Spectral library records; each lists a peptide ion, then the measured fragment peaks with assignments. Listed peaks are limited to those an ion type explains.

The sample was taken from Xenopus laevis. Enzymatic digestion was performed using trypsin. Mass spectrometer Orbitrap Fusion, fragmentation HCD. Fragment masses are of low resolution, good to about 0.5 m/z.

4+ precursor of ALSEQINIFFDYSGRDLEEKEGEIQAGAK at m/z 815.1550
120.23	12	immonium F
129.11	26	y1-H2O
136.03	13	immonium Y
157.16	63	a2
185.10	40	b2
200.21	29	y2-H2O
272.09	12	b3
401.11	10	b4
474.31	10	y5
587.33	13	y6
773.36	19	y8
797.30	31	y21+++
834.85	22	y22+++
902.44	23	y9
910.62	45	y24+++
990.67	36	y18++
1025.54	28	y27+++
1048.21	29	y19++
1121.72	69	y20++
1195.26	100	y21++
1251.84	26	y22++
1309.05	69	y23++
Estimated confidence: 99%

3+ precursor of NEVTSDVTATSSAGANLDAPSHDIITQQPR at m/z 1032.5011
216.11	24	a2
226.06	24	b2-H2O
244.17	67	b2
272.30	16	y2
343.14	53	b3
426.31	16	b4-H2O
444.13	28	b4
629.33	25	y5
646.32	37	b6
682.05	45	y12++
717.39	17	a7
728.37	13	b7-NH3
742.48	13	y6
818.30	16	a8
853.14	25	y15++
888.75	12	y16++
917.35	50	b9 or y17++
952.98	37	y18++
996.38	61	y19++
1039.35	24	y20++
1081.12	24	y21-H2O++
1125.86	48	y22++
1176.30	65	y23++
1291.67	52	y11
1292.67	39	y11 isotope
1327.12	40	y26++
1362.65	35	y12
1363.75	15	y12 isotope
1377.56	100	y27++
1477.69	10	y13
1704.97	13	y15
Estimated confidence: 99%